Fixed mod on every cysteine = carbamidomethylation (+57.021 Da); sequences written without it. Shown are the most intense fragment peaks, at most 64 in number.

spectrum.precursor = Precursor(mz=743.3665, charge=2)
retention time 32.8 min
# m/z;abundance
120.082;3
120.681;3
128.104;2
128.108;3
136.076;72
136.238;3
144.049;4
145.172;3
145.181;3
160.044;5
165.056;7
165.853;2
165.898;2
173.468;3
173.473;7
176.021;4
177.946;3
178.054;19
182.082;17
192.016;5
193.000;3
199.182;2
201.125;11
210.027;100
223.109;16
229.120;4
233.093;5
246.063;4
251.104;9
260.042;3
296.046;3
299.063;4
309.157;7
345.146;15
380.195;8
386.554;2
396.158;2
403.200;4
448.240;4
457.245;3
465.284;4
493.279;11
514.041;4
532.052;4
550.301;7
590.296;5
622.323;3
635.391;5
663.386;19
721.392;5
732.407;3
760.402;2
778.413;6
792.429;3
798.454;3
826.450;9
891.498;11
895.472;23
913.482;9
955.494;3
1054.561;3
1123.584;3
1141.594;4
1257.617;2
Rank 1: EVPPNALGLYSYY (confident)
Chemical formula: C71H100N14O21
Theoretical neutral mass: 1484.7187 Da
Intensity explained: 37%
Backbone bonds with an ion: 7 of 12
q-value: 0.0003
From protein: Glutamate synthase (NADPH) large chain (KsCSTR_24380, Q1Q3W5)
Species: Kuenenia stuttgartiensis
Measured neutral mass: 1484.718 Da
Stretches of unproven order: E1-V2, P3-L7
Fragment assignments:
y1: 182.082
y2: 345.146
y11: 1257.617
b2: 229.120
b7: 721.392
b8: 778.413
b9: 891.498
b10: 1054.561
b11: 1141.594
b6-H2O: 590.296
b8-H2O: 760.402
b11-H2O: 1123.584
a2: 201.125
internal-PPN: 309.157
internal-PPNA: 380.195
internal-PPNAL: 493.279
internal-PPNALG: 550.301
immonium Y: 136.076

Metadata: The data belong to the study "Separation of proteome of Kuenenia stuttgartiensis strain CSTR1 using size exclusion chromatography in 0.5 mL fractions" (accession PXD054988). The sample analysed here came from Candidatus Kuenenia stuttgartensis. Recorded for this sample: run type: fraction series; strain: CSTR1; material: cell extract; extract: size exclusion fraction F3 (0.5 mL); fraction: F3. Protease used: trypsin. Instrument: Orbitrap Fusion (fragmentation by HCD).